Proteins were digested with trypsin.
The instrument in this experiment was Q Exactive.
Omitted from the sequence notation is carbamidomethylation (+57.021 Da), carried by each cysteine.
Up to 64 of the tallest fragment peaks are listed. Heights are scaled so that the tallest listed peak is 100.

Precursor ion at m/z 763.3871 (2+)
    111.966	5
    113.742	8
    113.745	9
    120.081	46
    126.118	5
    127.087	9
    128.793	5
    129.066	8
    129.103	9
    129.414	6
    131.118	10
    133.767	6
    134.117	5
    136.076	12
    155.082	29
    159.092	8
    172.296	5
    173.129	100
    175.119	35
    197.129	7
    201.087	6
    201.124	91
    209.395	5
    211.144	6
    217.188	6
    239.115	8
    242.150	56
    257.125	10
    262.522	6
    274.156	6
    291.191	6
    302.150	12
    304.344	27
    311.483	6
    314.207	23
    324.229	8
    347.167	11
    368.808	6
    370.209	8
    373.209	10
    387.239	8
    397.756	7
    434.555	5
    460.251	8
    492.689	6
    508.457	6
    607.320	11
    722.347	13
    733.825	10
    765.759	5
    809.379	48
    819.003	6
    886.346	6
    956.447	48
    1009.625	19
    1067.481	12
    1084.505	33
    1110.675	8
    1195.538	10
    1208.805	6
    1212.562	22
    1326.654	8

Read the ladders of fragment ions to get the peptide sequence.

The precursor has m/z 763.3871 and charge 2+, which gives a neutral mass of 1524.760 Da.

The y ions, taken from the C-terminus, build up from water plus a proton (19.018):
y1 175.119: +156.101 = R
y3 347.167: +172.048 = a gap that fits D + G (order open)
y4 460.251: +113.084 = L/I
y5 607.320: +147.069 = F
y6 722.347: +115.027 = D
y7 809.379: +87.032 = S
y8 956.447: +147.068 = F
y9 1084.505: +128.058 = Q
y10 1212.562: +128.057 = Q
From the final y ion to the full peptide (MH+): 313.20 = a gap, left open

b ladder, read from the N-terminal end, beginning with a proton (1.007):
b2 201.124: +200.117 = a gap that fits L/I + S, or T + V (order open)
b3 314.207: +113.083 = L/I

Result: <200.117>LQQFSDFL<172.048>R, incomplete where a mass is shown. I and L are not distinguished.

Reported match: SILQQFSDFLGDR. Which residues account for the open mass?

200.117 = SI (calculated 200.116)
172.048 = GD (calculated 172.048)
Total: 1524.757 Da calculated, 1524.760 Da from the precursor.

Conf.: very high, 99%
Peak labels: imm F at 120.081 | a2 at 173.129 | y1 at 175.119 | b2 at 201.124 | internal LQ at 242.150 | internal QQ at 257.125 | b3 at 314.207 | y3 at 347.167 | internal LQQ at 370.209 | y4 at 460.251 | y5 at 607.320 | y6 at 722.347 | y7 at 809.379 | y8 at 956.447 | y9-NH3 at 1067.481 | y9 at 1084.505 | y10-NH3 at 1195.538 | y10 at 1212.562